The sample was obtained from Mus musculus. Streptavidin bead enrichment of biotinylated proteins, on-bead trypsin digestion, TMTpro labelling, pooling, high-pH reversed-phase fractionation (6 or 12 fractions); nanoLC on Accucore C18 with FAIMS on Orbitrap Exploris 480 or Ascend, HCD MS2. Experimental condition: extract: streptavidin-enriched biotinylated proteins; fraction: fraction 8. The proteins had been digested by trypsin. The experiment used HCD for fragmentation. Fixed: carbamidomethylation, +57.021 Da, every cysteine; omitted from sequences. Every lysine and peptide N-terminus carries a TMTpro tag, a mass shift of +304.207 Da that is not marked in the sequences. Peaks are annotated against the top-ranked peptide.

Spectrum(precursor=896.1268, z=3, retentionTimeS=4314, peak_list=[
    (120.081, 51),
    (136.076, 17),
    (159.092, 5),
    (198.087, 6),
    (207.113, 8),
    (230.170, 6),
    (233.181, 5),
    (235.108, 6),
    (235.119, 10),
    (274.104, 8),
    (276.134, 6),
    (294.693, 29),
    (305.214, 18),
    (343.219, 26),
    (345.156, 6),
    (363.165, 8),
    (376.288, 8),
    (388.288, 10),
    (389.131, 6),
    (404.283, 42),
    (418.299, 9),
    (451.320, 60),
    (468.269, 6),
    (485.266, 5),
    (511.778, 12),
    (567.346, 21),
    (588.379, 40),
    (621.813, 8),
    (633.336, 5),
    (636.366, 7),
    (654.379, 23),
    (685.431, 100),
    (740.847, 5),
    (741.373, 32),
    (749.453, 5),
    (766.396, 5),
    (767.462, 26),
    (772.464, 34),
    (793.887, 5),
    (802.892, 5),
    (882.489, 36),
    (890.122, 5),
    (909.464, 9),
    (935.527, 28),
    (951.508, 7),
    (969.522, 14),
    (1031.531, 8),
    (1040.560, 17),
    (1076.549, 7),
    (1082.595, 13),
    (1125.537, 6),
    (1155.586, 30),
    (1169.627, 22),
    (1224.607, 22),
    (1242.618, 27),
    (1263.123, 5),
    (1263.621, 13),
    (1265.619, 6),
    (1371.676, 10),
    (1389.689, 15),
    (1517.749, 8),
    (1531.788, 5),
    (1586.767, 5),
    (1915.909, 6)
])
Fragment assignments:
y1	451.320
y2	588.379
y2 2+	294.693
y3	685.431
y3 2+	343.219
y4	772.464
y5	935.527
y5 2+	468.269
y6	1082.595
y7	1169.627
y10	1531.788
y10 2+	766.396
b1	404.283
b2	567.346
b3	654.379
b4	767.462
b5	882.489
b6	969.522
b7	1040.560
b8	1155.586
b9	1242.618
b10	1389.689
b11	1517.749
b3-H2O	636.366
b4-H2O	749.453
b6-H2O	951.508
b9-H2O	1224.607
b10-H2O	1371.676
b12-H2O	1586.767
a1	376.288
p-H2O 3+	890.122
SF-CO internal	207.113
SF internal	235.108
PH internal	235.119
DSA internal	274.104
FQ internal	276.134
SFQ-H2O internal	345.156
SFQ internal	363.165
DSAD internal	389.131
imm F	120.081
imm Y	136.076
tag ion	305.214
Candidate peptides:
* VYSLDSADSFQSFYSPHK (secure, 99%)
Modifications: only the fixed ones
Formula: C111[13C]14H182N24[15N]4O37
Calculated mass: 2685.3572 Da
Precursor error: +0.5 ppm
Explained intensity: 83%
From protein: Syntaxin-binding protein 1 (Stxbp1, O08599)
Organism: Mus musculus
Precursor neutral mass: 2685.359 Da
Cleavage: one end was not made by the enzyme